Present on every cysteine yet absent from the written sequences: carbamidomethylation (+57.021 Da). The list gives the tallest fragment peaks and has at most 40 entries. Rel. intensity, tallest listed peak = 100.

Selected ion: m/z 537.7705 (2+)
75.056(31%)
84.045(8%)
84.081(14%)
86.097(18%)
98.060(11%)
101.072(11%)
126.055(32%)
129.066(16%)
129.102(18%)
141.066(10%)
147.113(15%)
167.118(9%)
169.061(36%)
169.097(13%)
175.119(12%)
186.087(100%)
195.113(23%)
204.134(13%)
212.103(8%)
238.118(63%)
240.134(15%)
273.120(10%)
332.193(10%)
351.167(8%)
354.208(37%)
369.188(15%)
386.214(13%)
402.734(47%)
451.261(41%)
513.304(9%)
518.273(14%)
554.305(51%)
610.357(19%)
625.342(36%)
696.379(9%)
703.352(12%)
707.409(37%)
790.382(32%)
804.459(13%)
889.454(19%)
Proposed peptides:
1. GQVSGQWQGK, 0.99
Modifications: none
Mass error: +1.0 ppm
Explained intensity: 34%
Cleavages seen: 7 of 9
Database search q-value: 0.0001
Source protein: Glycosyl transferase, group 1 (MXAN_7441, Q1CVM7)
Taxon: Myxococcus xanthus
Observed mass: 1073.526 Da
Residues the ladder does not order: G1-Q2, G5-Q6
Matched peaks: 84.045 imm(Q-17); 84.081 imm(K-17); 101.072 imm(Q); 129.102 y1-18; 147.113 y1; 169.061 b2-17; 186.087 b2; 204.134 y2; 273.120 int SGQ; 332.193 y3; 518.273 y4; 703.352 y6; 790.382 y7; 889.454 y8

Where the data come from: Derived from Myxococcus xanthus DK 1622. The sample: strain: DK1622 derivative. For digestion, trypsin was used. MS used: Q Exactive.